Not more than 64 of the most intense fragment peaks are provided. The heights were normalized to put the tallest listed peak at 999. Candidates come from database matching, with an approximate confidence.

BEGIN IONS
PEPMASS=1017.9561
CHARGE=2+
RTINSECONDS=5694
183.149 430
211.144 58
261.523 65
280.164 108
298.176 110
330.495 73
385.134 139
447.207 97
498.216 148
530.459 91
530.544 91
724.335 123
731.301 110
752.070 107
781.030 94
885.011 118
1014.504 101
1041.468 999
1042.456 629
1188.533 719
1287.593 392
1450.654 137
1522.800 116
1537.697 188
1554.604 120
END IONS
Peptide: DGDPISYVFPGYSTTEMR
Confidence: good
PTMs: none; Formula: C90H131N21O31S; Monoisotopic mass: 2033.9041 Da; Precursor mass error: -3.1 ppm; Share of listed intensity explained: 66%; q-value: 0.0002; Species: Saccharomyces cerevisiae; Precursor neutral mass: 2033.898 Da; Order taken from the database: D1-P4, P10-Y12, S13-R18
Peak identities:
mz,ion
1041.47,y9
1188.53,y10
183.15,int. PI-CO
1287.59,y11
1537.70,y13
498.22,b5
385.13,b4
1450.65,y12
724.34,y6
298.18,int. PIS
280.16,int. PIS-H2O
211.14,int. PI

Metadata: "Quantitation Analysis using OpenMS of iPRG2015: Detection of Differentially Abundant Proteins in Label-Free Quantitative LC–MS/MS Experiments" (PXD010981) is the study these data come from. Biological source: Saccharomyces cerevisiae. Sample details: strain: S288c (ATCC 204508); material: tryptic digest of whole cells with spiked-in protein digests; spike-in mixture: sample 1. Proteins were subjected to digestion with trypsin. Recorded with HCD fragmentation (instrument: Q Exactive).